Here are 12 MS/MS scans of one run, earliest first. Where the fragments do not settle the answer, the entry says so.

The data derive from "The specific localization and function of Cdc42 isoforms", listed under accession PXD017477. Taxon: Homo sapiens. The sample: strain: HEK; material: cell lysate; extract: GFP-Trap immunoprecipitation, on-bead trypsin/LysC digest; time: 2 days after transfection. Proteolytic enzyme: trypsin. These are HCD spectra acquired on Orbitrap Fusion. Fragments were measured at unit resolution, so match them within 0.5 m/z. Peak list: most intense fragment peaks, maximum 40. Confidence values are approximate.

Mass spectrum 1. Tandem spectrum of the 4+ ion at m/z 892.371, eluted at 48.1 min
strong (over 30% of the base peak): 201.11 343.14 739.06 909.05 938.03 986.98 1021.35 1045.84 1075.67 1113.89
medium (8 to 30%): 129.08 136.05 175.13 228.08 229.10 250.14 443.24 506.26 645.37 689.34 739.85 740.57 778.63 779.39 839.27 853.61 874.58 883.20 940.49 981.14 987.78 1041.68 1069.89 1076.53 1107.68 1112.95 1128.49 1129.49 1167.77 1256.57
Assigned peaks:
175.13 y1 +R
443.24 y3 +HM
645.37 y5 +CV
839.27 y7 +GH
940.49 y8 +T
1128.49 y10 +ST
1256.57 y11 +Q
853.61 y16^2+
1167.77 y21^2+
778.63 y21^3+
909.05 y25^3+
938.03 y26^3+ +S
986.98 y27^3+ +F
1075.67 y29^3+ +YC
1113.89 y30^3+ +N
229.10 b2 +DL
343.14 b3 +N
506.26 b4 +Y
201.11 a2
1021.35 y19^2+ or y28^3+
136.05 immonium Y
Candidates:
1. DLNYCFSGMSDHRYGDGGSTFQSTTGHCVHMR | 0.90

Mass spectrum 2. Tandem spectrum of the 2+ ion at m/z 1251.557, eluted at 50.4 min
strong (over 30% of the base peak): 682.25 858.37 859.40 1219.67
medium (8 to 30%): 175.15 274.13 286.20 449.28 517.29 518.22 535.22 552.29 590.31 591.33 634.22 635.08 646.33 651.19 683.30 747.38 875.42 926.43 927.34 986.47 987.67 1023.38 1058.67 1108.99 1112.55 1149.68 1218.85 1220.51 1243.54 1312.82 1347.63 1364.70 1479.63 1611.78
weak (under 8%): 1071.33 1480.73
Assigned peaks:
175.15 y1 +R
274.13 y2 +V
517.29 y4 +NE
646.33 y5 +E
858.37 y7 +PD
986.47 y8 +K
1149.68 y9 +Y
1364.70 y11 +QS
1479.63 y12 +D
926.43 y15^2+ +LQM
1108.99 y18^2+ +YCV
286.20 b3 +NGN
449.28 b4 +Y
552.29 b5 +C
651.19 b6 +V
1023.38 b9 +LQM
1347.63 y11-NH3
535.22 b5-NH3
634.22 b6-NH3
747.38 b7-NH3
875.42 b8-NH3
1243.54 p-NH3^2+
859.40 y7 isotope
987.67 y8 isotope
1480.73 y12 isotope
Candidates:
1. NGNYCVLQMDQSYKPDENEVR | 0.90

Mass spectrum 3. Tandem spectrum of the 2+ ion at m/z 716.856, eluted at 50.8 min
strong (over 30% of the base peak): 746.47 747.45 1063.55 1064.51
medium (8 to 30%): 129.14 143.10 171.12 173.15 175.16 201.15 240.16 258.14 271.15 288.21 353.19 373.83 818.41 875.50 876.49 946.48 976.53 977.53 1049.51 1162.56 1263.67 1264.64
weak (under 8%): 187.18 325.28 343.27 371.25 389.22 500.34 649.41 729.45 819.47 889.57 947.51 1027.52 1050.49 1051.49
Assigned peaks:
175.16 y1 +R
389.22 y3 +VD
818.41 y8
889.57 y9 +A
946.48 y10 +G
1049.51 y11 +C
1162.56 y12 +L
143.10 b2 +AA
271.15 b3 +Q
371.25 y3-H2O
1027.52 b12-NH3
819.47 y8 isotope
947.51 y10 isotope
1050.49 y11 isotope
Candidates:
1. AAQLCGAGMAAVVDR | 0.90

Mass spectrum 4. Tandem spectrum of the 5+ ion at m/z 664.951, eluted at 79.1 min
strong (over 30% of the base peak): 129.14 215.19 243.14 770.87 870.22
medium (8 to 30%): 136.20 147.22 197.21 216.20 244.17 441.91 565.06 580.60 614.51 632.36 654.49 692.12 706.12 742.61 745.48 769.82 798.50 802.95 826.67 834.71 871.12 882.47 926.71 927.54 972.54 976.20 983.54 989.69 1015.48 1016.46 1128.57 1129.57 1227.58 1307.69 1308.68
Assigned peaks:
147.22 y1 +K
632.36 y6
745.48 y7 +L
882.47 y8 +H
441.91 y8^2+
983.54 y9 +T
1307.69 y12 +PNL
654.49 y12^2+
706.12 y13^2+ +C
834.71 y15^2+ +EK
870.22 y16^2+ +A
580.60 y16^3+
926.71 y17^2+ +L
976.20 y18^2+ +V
243.14 b2 +LE
1128.57 b11
565.06 b11^2+
742.61 b21^3+
129.14 y1-H2O
215.19 a2
769.82 y22^3+ or y14^2+
1308.68 y12 isotope
Candidates:
1. LELSDNRVSGGLEVLAEKCPNLTHLNLSGNK | 0.90

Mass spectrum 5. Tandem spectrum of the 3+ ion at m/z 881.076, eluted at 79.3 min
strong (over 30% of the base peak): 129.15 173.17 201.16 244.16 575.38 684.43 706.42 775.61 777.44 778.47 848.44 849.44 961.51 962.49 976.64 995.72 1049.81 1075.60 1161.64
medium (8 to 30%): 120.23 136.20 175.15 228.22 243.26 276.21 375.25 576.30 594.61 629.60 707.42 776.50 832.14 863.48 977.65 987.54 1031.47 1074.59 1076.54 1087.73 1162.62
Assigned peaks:
175.15 y1 +R
575.38 y5
706.42 y6 +M
777.44 y7 +A
848.44 y8 +A
961.51 y9 +L
1074.59 y10 +L
1161.64 y11 +S
775.61 y14^2+ +FQL
244.16 b2 +NE
375.25 b3 +M
684.43 b11^2+
832.14 b14-H2O^2+
120.23 immonium F
576.30 y5 isotope
707.42 y6 isotope
778.47 y7 isotope
962.49 y9 isotope
1162.62 y11 isotope
Candidates:
1. NEMNCKEDQFQLSLLAAMGNTQR | 0.90

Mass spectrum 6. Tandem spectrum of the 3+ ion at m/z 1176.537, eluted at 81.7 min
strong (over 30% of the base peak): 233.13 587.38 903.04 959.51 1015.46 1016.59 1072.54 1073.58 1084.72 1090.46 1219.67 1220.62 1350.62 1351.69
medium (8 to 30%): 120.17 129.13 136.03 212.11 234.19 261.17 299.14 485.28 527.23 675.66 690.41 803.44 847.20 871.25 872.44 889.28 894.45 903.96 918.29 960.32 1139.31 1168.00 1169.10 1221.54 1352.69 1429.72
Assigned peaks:
587.38 y6
690.41 y7 +C
803.44 y8 +I
1015.46 y10 +PD
1072.54 y11 +G
1219.67 y12 +F
1350.62 y13 +M
871.25 y16^2+ +YNI
261.17 b2 +LF
894.45 b16^2+
129.13 y1-H2O
233.13 a2
120.17 immonium F
136.03 immonium Y
1073.58 y11 isotope
1220.62 y12 isotope
1351.69 y13 isotope
Candidates:
1. LFPNSLDQTDMHGDSEYNIMFGPDICGPGTKK | 0.90

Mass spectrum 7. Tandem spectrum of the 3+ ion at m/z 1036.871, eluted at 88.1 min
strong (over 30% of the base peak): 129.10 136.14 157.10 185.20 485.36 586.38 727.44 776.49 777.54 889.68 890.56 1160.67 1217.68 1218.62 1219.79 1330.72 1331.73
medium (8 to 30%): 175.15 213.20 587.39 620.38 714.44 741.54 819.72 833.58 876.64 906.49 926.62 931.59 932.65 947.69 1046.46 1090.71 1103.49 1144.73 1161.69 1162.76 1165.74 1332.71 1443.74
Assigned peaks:
931.59 y9
1046.46 y10 +D
1103.49 y11 +G
1160.67 y12 +G
1217.68 y13 +G
1330.72 y14 +L
1443.74 y15 +I
185.20 b2 +AI
727.44 b14^2+
833.58 b16^2+ +VL
129.10 y1-H2O
819.72 y17-H2O^2+
157.10 a2
136.14 immonium Y
1161.69 y12 isotope
1218.62 y13 isotope
1331.73 y14 isotope
Candidates:
1. AIMGSGKEDYTGKDVLILGGGDGGILCEIVK | 0.90

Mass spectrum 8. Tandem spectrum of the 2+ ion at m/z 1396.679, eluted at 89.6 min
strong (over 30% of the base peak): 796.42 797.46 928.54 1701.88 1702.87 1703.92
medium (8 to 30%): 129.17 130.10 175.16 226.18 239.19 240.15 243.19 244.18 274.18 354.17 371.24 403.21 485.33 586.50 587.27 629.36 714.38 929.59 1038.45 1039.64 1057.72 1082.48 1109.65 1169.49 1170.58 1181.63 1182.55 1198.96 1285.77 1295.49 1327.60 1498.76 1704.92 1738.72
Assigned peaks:
274.18 y2 +VR
1082.48 y18^2+
629.36 b6
1498.76 b13
175.16 y1 or b2
Candidates:
1. SSILLDVKPWDDETDMAKLEECVR | 0.60

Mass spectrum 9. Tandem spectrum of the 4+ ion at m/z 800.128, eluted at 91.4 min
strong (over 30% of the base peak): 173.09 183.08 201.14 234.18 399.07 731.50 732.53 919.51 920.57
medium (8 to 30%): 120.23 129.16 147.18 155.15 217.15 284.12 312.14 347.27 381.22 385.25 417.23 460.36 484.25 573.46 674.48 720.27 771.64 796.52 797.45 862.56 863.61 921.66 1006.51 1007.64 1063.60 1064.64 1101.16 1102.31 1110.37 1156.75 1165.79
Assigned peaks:
147.18 y1 +K
234.18 y2 +S
347.27 y3 +I
460.36 y4 +L
573.46 y5 +L
674.48 y6 +T
731.50 y7 +G
862.56 y8 +M
919.51 y9 +G
1006.51 y10 +S
1063.60 y11 +G
1110.37 y23^2+
201.14 b2 +EA
417.23 b4 +ES
129.16 y1-H2O
217.15 y2-NH3
1101.16 y23-H2O^2+
183.08 b2-H2O
312.14 b3-H2O
720.27 b7-H2O
173.09 a2
120.23 immonium F
732.53 y7 isotope
863.61 y8 isotope
920.57 y9 isotope
1007.64 y10 isotope
1064.64 y11 isotope
Candidates:
1. EAESCDCLQGFQLTHSLGGGTGSGMGTLLISK | 0.45
2. EAESCDCLQGFQLTHSLGGGTGSGMGTLLLSK | 0.45

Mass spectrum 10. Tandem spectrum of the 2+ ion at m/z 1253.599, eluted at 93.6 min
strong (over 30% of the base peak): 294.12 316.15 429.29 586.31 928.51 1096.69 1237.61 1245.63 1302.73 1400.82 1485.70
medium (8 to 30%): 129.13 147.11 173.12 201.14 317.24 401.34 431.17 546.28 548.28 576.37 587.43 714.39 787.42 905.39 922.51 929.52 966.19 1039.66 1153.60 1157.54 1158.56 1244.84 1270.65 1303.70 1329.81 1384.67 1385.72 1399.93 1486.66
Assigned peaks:
147.11 y1 +K
294.12 y2 +F
928.51 y7
1157.54 y9 +ND
1270.65 y10 +L
1384.67 y11 +N
1485.70 y12 +T
966.19 y16^2+
1039.66 y17^2+ +F
1153.60 y19^2+ +DL
201.14 b2 +SL
316.15 b3 +D
429.29 b4 +L
576.37 b5 +F
922.51 b8 +NCE
129.13 y1-H2O
905.39 b8-NH3
173.12 a2
401.34 a4
548.28 a5
1244.84 p-H2O^2+
929.52 y7 isotope
1158.56 y9 isotope
1385.72 y11 isotope
1486.66 y12 isotope
Candidates:
1. SLDLFNCEVTNLNDYRESVFK | 0.90

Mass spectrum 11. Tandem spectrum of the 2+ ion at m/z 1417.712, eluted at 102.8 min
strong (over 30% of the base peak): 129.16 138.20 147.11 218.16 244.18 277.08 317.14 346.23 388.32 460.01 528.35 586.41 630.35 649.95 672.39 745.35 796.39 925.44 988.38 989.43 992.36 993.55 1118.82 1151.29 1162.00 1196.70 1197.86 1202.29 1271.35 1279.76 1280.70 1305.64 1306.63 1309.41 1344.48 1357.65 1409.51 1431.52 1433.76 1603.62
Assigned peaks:
147.11 y1 +K
218.16 y2 +A
317.14 y3 +V
388.32 y4 +A
630.35 y6 +LE
745.35 y7 +D
988.38 y10 +AGD
1279.76 y24^2+
277.08 b2 +FE
992.36 b8
1305.64 b11 +TLV
1433.76 b12 +Q
129.16 y1-H2O
346.23 a3
Candidates:
1. FEPTVFRDTLVQGLNEAGDDLEAVAK | 0.99
Explained intensity: 41%

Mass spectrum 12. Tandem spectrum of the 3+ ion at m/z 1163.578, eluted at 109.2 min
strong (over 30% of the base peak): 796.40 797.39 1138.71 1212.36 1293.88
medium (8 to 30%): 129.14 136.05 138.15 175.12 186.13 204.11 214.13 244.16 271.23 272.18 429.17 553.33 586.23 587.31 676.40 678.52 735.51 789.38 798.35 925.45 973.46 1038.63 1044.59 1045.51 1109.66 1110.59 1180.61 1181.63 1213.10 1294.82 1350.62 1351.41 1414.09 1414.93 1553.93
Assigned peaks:
175.12 y1 +R
1138.71 y18^2+
1212.36 y19^2+ +F
1293.88 y20^2+ +Y
1350.62 y21^2+ +L
1414.09 y22^2+ +Q
214.13 b2 +VN
271.23 b3 +G
1213.10 b20^2+
186.13 a2
136.05 immonium Y
Candidates:
1. VNGIDYQLYFPITQDREQLMFPFHFVDR | 0.90
Explained intensity: 34%